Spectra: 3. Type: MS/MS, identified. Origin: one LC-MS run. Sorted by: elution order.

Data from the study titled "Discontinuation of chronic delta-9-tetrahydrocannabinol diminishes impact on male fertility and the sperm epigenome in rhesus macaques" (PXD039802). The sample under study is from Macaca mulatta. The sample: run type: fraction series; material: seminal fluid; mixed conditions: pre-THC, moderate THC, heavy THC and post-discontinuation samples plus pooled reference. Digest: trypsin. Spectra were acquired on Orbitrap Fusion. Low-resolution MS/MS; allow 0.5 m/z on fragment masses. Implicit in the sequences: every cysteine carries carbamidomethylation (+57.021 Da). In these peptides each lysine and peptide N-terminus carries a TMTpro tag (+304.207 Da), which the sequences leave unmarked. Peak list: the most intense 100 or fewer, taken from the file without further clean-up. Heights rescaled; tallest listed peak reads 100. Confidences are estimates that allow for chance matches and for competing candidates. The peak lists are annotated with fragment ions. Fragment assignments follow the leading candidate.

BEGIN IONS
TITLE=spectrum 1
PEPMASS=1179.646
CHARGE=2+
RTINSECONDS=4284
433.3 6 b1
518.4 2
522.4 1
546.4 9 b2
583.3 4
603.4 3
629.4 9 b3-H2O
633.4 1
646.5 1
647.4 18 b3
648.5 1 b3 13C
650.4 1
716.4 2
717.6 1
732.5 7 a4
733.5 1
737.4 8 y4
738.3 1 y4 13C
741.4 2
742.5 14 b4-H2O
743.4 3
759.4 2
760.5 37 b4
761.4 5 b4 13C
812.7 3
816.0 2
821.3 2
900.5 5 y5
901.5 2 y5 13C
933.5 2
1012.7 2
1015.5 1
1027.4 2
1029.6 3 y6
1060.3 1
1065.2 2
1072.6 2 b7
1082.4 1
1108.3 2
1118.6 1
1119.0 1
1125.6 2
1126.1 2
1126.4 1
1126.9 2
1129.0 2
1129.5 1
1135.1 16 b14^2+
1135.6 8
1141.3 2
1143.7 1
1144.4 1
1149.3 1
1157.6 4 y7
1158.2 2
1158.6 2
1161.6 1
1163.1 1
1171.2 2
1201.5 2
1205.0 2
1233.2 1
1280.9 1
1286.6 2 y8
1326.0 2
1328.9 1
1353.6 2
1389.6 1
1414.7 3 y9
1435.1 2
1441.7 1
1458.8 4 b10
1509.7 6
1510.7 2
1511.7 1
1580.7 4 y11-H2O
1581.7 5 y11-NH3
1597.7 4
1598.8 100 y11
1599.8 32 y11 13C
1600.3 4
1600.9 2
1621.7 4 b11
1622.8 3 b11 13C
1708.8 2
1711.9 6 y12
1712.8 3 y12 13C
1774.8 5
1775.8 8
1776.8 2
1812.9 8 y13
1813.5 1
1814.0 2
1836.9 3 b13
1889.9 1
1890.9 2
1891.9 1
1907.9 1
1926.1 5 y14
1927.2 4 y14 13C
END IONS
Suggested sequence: QITIPSQEQEYSQKA (very strong, 99%)
Calculated monoisotopic mass: 2357.2724 Da
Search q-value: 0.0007

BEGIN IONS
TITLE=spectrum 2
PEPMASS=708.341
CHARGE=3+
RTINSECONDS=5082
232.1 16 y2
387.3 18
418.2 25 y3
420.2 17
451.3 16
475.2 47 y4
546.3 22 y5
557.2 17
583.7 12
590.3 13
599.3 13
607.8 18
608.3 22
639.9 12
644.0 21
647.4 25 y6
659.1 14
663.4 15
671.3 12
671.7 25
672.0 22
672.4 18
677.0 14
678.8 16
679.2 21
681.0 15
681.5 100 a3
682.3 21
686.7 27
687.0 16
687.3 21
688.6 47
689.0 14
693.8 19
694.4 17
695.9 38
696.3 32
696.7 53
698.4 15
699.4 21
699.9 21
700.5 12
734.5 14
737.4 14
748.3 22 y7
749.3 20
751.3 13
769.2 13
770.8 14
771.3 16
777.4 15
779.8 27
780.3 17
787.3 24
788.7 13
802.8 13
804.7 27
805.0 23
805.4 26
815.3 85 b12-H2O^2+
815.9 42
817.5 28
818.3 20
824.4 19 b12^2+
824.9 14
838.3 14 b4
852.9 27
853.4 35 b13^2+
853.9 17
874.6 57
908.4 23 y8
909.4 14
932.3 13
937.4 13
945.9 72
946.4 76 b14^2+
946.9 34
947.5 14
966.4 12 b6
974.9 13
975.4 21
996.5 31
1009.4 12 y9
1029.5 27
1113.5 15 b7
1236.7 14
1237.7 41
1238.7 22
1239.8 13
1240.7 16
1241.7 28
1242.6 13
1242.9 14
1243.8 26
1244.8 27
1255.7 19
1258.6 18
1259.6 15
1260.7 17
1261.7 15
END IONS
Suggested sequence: EQFEAGFTCTTAGWGR isolated at M+1 (strong, 90%)
Calculated monoisotopic mass: 2120.9910 Da
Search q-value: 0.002

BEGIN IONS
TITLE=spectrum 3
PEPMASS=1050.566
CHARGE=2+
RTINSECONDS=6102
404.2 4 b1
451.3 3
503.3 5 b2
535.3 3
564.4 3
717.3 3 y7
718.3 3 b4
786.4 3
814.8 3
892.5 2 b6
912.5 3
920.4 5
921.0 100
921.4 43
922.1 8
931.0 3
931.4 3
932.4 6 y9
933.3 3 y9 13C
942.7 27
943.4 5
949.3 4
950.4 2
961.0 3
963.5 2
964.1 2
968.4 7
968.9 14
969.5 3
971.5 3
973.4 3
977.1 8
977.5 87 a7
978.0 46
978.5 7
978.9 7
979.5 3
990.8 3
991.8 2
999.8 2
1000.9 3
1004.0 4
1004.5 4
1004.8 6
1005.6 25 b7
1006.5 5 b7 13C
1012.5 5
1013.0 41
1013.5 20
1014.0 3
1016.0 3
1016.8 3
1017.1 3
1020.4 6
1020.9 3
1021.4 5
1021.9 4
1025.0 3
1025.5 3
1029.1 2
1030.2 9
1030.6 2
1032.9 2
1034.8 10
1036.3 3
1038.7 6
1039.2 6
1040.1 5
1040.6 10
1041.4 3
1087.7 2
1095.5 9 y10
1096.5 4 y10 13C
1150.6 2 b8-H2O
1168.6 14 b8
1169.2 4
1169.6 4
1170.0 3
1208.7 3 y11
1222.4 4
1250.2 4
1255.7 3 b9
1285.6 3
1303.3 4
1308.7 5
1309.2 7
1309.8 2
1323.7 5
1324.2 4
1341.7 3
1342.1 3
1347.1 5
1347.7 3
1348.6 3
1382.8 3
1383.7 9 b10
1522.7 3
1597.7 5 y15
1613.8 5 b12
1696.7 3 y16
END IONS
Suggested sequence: VVSQSSIYSQTENLIAG (strong, 90%)
Calculated monoisotopic mass: 2099.1071 Da
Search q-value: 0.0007